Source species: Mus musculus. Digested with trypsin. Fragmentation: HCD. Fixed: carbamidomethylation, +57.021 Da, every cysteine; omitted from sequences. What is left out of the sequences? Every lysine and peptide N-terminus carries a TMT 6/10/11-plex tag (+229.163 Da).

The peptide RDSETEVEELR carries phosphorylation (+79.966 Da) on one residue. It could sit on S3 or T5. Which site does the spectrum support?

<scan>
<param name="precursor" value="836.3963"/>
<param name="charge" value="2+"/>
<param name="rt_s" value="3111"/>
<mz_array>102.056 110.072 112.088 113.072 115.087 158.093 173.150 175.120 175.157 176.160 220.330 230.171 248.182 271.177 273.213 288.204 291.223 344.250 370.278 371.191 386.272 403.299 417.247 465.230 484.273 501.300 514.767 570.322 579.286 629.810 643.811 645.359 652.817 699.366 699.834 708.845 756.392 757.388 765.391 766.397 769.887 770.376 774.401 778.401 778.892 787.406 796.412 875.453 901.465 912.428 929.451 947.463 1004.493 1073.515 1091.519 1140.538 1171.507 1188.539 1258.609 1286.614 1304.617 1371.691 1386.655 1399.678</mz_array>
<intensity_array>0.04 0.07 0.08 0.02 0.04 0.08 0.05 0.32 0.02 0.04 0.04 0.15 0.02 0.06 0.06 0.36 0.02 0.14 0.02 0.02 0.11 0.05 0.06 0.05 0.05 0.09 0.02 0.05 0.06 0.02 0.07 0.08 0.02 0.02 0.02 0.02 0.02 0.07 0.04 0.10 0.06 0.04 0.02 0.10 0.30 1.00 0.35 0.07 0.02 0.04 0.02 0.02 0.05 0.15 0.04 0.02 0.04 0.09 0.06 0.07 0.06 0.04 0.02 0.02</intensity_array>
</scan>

S3 is the site: RDS(ph)ETEVEELR. Take y7+ at 875.453 and y8+ at 1004.493: this evidence fits S3 and not T5.

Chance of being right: 0.99
Assignments:
175.120 y1+
288.204 y2+
417.247 y3+
645.359 y5+
774.401 y6+
875.453 y7+
1004.493 y8+
386.272 b1+
501.300 b2+
158.093 y1-NH3+
271.177 y2-NH3+
756.392 y6-H2O+
1073.515 y9-H3PO4+
1188.539 y10-H3PO4+
484.273 b2-NH3+
570.322 b3-H3PO4+
699.366 b4-H3PO4+
929.451 b6-H3PO4+
465.230 b6-H3PO4++
514.767 b7-H3PO4++
579.286 b8-H3PO4++
1286.614 b9-H3PO4+
643.811 b9-H3PO4++
787.406 prec-H3PO4++
102.056 imm E
112.088 imm R-NH3
230.171 cleaved tag